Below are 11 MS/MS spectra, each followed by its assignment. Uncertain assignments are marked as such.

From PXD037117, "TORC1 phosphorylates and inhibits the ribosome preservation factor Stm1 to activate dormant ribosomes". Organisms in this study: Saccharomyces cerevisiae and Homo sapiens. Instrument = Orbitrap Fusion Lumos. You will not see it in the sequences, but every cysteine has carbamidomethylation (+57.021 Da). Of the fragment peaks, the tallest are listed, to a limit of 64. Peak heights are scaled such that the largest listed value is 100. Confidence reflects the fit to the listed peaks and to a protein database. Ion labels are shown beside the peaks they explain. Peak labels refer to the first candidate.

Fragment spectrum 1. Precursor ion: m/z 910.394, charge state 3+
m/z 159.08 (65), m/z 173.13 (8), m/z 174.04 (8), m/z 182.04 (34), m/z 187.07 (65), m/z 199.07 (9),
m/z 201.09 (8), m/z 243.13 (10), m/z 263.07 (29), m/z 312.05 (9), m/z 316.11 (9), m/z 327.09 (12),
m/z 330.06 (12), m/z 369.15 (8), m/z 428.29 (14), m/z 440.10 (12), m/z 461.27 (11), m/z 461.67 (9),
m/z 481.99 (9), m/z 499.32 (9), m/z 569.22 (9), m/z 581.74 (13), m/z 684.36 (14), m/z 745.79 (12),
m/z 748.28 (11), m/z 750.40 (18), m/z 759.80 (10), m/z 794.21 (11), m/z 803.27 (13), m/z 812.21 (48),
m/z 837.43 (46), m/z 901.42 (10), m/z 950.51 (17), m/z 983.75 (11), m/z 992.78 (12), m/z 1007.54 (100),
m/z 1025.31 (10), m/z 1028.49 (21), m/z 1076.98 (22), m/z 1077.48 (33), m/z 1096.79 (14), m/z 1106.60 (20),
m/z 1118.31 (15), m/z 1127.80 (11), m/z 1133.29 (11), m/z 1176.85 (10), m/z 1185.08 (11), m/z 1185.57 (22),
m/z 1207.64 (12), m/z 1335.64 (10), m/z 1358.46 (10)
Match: no peptide assigned

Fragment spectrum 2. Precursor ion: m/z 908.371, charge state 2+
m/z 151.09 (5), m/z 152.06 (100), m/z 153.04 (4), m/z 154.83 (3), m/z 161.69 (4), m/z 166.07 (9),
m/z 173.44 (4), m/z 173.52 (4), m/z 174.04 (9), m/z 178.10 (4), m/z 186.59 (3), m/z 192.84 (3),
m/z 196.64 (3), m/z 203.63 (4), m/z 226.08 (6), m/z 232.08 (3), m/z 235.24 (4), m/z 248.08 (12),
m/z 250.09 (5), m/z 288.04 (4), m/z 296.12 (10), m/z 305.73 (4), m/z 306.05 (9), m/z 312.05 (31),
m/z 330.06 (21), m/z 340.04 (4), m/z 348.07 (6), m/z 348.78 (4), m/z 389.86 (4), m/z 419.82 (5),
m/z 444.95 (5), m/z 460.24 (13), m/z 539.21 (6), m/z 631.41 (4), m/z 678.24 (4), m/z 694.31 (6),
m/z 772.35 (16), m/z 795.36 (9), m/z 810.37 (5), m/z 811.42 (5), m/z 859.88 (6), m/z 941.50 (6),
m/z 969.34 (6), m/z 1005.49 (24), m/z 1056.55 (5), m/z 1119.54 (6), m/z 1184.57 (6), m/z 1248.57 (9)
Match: no peptide assigned

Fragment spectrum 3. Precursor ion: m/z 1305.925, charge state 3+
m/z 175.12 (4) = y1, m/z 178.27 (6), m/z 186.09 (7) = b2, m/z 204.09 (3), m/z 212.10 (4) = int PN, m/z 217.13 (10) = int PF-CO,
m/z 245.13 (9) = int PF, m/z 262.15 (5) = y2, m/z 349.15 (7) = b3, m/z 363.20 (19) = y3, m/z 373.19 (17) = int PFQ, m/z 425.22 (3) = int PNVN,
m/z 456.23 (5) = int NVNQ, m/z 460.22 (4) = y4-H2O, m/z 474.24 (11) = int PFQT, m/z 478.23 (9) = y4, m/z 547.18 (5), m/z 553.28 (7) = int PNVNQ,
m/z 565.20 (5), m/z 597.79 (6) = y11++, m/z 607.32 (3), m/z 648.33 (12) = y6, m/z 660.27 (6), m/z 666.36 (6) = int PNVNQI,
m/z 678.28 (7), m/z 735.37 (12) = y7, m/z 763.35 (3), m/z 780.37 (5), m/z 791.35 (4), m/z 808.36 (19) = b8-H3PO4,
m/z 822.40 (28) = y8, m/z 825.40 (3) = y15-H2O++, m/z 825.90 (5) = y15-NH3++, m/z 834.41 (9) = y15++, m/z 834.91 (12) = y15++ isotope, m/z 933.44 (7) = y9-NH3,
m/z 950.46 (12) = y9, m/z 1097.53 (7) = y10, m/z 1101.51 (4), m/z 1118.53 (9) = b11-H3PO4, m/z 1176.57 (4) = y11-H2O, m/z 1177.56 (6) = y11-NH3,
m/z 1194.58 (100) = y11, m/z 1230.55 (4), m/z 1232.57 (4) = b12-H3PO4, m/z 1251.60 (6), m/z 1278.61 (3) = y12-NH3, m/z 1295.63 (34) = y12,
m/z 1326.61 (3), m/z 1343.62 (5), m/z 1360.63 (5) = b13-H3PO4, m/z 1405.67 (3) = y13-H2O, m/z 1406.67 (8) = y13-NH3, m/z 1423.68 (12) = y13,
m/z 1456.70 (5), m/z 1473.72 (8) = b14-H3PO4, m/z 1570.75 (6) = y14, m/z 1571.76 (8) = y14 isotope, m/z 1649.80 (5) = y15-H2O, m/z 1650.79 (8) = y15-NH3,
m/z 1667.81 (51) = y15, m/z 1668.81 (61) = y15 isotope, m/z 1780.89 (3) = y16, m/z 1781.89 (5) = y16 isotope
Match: GQYYGGS[+79.9663]LPNVNQIGSGTM[+15.9949]DLPFQTPFQSSGLDTSR (0.98)

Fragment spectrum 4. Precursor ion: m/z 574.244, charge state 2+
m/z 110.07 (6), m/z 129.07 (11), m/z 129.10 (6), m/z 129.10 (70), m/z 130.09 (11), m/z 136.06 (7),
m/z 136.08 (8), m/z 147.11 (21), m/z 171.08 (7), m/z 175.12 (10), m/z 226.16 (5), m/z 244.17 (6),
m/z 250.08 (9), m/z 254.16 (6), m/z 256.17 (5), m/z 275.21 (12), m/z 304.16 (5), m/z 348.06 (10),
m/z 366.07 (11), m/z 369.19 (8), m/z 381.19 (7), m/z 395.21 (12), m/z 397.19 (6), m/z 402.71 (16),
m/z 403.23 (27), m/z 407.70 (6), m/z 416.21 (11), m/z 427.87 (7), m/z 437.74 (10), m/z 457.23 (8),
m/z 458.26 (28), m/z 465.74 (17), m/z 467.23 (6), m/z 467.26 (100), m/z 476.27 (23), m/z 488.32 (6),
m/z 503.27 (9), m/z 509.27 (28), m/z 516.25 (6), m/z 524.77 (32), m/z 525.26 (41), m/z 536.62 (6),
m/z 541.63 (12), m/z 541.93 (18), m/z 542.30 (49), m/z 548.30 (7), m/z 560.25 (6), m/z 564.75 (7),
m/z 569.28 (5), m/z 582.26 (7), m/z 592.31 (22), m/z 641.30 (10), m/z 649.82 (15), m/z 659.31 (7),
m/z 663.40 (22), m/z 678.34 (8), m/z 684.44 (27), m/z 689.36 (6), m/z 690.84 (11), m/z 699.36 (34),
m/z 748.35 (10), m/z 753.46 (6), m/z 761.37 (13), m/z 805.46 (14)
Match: unidentified

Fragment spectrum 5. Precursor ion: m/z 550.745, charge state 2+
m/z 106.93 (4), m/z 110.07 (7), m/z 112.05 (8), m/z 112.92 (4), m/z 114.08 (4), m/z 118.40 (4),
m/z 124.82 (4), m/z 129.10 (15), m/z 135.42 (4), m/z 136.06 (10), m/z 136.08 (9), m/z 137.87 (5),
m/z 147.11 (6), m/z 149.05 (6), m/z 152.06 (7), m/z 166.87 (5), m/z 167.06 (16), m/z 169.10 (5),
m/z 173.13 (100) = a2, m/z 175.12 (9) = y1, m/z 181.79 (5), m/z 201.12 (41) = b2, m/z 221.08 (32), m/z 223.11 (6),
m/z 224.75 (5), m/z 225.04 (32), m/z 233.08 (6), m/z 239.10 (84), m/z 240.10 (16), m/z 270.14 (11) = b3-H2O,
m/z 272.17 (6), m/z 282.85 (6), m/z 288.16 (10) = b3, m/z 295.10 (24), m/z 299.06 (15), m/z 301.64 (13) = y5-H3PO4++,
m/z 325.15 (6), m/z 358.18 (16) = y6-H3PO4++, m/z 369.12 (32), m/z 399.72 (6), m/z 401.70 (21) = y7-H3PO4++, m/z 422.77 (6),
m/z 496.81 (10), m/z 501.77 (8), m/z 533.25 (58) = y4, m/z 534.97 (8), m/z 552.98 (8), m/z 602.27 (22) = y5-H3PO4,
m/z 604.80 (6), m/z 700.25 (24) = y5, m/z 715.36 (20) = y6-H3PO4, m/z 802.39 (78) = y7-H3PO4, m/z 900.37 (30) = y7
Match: SLSLS[+79.9663]PCTR (0.99)

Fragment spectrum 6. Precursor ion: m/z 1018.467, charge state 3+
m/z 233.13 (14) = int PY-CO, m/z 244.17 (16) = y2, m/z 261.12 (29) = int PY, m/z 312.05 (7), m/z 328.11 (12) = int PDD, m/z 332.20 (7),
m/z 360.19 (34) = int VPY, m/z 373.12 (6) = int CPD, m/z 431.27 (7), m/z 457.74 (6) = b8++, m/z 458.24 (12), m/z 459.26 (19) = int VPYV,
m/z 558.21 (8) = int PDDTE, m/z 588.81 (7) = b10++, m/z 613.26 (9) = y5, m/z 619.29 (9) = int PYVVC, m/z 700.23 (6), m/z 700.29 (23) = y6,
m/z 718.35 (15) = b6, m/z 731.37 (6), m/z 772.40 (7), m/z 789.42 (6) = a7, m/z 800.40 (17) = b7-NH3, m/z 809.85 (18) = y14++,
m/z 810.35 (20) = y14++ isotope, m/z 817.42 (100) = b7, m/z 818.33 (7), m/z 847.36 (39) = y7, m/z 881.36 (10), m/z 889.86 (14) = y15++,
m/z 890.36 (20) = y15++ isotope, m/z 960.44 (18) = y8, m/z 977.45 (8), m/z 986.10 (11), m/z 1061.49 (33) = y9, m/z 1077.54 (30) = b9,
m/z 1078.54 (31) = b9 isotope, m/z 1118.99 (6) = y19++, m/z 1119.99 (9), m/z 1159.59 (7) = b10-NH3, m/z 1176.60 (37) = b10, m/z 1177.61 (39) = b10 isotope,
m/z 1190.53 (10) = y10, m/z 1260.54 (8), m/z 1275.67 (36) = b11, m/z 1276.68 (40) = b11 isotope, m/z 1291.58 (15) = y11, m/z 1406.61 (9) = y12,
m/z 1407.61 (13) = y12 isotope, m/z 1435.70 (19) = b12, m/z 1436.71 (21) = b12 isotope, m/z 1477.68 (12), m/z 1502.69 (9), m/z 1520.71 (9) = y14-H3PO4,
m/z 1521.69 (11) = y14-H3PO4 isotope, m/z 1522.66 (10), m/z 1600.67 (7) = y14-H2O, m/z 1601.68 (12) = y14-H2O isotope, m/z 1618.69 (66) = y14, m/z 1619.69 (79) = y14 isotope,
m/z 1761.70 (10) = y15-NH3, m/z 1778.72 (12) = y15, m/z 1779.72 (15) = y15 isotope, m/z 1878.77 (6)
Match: KNEAFQVPYVVCPDDTETLFSSTT[+79.9663]PK (0.45) or KNEAFQVPYVVCPDDTETLFSS[+79.9663]TTPK (0.35) or KNEAFQVPYVVCPDDTETLFSST[+79.9663]TPK (0.15) or KNEAFQVPYVVCPDDTETLFS[+79.9663]STTPK (0.05)
Localization is not certain.

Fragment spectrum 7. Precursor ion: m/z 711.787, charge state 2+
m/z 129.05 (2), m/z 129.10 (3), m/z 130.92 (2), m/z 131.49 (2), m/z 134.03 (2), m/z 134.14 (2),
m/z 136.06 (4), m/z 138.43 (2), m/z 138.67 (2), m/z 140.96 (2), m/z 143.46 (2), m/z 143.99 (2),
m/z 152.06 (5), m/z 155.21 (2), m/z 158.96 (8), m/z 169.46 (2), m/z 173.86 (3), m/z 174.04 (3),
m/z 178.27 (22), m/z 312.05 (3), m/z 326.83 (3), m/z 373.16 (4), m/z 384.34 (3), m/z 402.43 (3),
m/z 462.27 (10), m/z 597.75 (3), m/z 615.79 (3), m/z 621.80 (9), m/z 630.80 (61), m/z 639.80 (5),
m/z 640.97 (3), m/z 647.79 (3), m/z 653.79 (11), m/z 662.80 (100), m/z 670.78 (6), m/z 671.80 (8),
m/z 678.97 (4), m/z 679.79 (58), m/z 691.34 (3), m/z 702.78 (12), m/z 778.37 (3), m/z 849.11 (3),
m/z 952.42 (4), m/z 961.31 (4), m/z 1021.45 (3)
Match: none found

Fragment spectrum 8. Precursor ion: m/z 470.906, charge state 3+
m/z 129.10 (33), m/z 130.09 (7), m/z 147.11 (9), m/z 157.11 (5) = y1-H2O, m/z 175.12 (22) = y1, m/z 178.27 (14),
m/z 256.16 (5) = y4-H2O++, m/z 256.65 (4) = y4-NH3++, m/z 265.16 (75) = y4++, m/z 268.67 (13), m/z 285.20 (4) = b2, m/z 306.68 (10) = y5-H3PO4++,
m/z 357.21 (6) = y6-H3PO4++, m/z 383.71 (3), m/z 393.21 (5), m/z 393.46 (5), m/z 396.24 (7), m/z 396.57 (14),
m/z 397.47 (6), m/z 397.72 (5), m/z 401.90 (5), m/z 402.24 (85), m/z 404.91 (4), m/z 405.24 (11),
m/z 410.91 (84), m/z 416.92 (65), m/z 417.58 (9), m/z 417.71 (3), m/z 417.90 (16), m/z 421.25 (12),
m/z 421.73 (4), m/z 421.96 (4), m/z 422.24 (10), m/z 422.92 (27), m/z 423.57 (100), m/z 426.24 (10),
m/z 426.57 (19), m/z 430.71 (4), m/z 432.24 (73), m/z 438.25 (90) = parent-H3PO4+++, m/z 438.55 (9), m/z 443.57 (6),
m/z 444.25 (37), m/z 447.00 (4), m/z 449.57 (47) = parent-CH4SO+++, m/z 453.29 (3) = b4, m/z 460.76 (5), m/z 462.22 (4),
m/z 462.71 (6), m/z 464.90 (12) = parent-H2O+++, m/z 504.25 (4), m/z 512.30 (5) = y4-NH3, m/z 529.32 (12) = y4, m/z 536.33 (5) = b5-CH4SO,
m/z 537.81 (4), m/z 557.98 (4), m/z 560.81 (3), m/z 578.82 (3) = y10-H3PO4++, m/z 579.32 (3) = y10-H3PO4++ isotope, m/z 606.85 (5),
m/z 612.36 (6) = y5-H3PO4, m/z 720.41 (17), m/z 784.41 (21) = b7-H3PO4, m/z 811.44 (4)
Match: RKPAM[+15.9949]TT[+79.9663]PTRR (0.95)

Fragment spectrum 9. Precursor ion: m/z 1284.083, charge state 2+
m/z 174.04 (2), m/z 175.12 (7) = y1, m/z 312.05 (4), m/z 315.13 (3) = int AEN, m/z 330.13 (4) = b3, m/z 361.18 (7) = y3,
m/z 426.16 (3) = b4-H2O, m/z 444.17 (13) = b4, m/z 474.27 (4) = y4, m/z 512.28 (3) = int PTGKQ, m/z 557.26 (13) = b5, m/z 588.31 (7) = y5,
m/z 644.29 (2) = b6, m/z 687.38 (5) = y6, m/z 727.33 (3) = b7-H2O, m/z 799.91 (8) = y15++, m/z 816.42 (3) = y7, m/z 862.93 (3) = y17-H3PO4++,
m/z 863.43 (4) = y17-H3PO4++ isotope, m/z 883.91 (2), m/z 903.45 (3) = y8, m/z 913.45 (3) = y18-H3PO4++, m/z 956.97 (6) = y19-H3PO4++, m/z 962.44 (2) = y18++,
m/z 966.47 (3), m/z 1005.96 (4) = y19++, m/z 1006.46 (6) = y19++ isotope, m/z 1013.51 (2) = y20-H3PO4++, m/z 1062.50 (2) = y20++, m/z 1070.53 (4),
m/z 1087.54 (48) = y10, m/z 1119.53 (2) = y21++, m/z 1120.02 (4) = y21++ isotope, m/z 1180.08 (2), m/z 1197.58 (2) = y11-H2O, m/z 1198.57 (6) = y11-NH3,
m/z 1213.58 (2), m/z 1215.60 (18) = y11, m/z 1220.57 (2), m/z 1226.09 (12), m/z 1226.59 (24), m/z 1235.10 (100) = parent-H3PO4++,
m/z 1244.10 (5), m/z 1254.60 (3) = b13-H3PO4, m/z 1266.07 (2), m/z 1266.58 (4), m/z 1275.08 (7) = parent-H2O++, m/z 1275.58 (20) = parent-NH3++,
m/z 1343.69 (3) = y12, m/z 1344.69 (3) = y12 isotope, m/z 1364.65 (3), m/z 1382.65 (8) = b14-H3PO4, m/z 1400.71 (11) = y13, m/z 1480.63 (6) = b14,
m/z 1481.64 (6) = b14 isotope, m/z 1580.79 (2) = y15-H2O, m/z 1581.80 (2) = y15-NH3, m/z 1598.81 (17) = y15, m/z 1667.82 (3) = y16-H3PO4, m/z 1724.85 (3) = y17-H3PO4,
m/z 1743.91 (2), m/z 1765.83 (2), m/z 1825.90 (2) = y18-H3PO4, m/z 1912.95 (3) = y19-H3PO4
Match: [+42.0106]-SAENISTGS[+79.9663]PTGKQPSSEVNLGER (0.98)

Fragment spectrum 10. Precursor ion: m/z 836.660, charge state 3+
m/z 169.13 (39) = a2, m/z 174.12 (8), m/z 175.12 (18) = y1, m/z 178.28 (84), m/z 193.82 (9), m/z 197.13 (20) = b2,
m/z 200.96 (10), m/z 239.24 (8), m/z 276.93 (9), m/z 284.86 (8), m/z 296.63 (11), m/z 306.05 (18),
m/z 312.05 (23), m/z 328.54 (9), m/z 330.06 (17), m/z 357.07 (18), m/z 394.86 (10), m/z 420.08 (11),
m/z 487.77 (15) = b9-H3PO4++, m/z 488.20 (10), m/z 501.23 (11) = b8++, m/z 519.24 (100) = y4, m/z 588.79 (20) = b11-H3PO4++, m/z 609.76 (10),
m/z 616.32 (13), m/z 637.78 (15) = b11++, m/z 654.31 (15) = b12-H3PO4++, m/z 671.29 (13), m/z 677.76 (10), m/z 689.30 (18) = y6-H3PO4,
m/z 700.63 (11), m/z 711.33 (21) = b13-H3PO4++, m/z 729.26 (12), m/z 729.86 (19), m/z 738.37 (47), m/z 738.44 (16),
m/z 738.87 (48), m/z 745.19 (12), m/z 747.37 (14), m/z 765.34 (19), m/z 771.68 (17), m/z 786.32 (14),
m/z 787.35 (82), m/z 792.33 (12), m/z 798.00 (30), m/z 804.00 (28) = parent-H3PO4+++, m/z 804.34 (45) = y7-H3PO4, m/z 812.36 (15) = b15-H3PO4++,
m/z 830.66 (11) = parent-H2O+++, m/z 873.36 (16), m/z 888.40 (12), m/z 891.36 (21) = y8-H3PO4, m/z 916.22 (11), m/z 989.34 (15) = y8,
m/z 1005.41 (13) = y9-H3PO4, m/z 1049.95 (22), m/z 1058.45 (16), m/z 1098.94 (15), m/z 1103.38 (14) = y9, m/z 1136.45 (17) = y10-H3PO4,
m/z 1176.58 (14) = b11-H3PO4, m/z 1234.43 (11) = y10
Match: PVTHRKS[+79.9663]DASDMNSDTS[+79.9663]PSCR (0.55) or PVT[+79.9663]HRKSDASDMNSDTS[+79.9663]PSCR (0.35)
Localization is not certain.

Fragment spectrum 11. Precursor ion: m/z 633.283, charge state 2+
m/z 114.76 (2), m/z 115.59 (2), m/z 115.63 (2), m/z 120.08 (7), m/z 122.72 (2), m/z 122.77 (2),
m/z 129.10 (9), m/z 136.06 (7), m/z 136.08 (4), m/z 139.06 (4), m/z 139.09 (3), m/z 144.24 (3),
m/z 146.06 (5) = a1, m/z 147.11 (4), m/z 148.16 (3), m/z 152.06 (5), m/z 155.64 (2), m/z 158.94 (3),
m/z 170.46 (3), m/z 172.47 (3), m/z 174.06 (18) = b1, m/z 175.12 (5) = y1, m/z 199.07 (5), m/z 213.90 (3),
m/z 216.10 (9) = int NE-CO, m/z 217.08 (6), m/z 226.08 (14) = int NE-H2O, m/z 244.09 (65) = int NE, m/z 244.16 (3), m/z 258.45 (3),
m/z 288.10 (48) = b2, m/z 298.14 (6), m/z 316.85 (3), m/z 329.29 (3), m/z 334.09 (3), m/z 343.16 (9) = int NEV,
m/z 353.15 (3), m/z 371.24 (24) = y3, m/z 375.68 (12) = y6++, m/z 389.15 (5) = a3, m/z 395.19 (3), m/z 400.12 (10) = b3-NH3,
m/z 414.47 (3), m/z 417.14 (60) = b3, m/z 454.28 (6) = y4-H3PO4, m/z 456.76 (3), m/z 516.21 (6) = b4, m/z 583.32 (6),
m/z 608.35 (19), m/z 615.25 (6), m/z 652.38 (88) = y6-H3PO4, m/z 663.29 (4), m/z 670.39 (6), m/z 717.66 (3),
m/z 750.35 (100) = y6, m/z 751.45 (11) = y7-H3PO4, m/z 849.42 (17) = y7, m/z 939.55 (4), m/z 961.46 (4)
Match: [+42.0106]-MNEVPTT[+79.9663]PVR (0.95)